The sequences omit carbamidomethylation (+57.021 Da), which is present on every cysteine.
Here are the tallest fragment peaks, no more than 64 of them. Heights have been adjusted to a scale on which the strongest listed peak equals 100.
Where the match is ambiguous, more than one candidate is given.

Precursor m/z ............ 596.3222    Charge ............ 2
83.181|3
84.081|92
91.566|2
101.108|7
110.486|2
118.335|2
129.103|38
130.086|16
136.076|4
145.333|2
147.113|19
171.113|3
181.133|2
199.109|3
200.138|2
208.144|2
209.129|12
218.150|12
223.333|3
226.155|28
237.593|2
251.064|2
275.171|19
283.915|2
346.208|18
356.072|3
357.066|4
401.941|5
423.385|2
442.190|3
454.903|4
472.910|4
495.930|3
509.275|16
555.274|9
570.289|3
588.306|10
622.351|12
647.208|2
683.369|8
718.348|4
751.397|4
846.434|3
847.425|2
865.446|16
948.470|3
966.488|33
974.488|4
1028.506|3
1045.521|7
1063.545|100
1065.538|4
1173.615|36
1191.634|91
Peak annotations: 84.081 -> imm(K-NH3) | 101.108 -> a1 | 129.103 -> y1-H2O | 130.086 -> y1-NH3 | 136.076 -> imm(Y) | 147.113 -> y1 | 171.113 -> PT-CO internal | 199.109 -> PT internal | 200.138 -> y2-H2O | 208.144 -> b2-H2O | 209.129 -> b2-NH3 | 218.150 -> y2 | 226.155 -> b2 | 275.171 -> y3 | 346.208 -> y4 | 442.190 -> PTNE internal | 509.275 -> y5 | 555.274 -> PTNEL internal | 570.289 -> b5 | 622.351 -> y6 | 683.369 -> b6 | 751.397 -> y7 | 846.434 -> b7 | 847.425 -> y8-H2O | 865.446 -> y8 | 948.470 -> y9-H2O | 966.488 -> y9 | 974.488 -> b9 | 1028.506 -> b10-NH3 | 1045.521 -> b10 | 1063.545 -> y10 | 1191.634 -> prec
Candidates:
  KPTNELYAGAK, probability 0.99
PTMs: none | Formula: C53H86N14O17 | Error: +0.3 ppm | Matched intensity: 85% | Source protein: CAP20 protein (BJF96_g4915, A0A2J8C426) | Species: Verticillium dahliae | Measured neutral mass: 1190.630 Da

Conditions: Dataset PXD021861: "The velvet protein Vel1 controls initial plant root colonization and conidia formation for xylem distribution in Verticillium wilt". Sampled organism(s): Verticillium dahliae JR2. Sample details: strain: JR2; material: mycelium; medium: potato dextrose medium; time: 72 h growth; extract: GFP-Trap affinity pull-down. The digestion used trypsin. MS used: Q Exactive HF. Charge deconvolution was applied to those fragments whose charge was readable.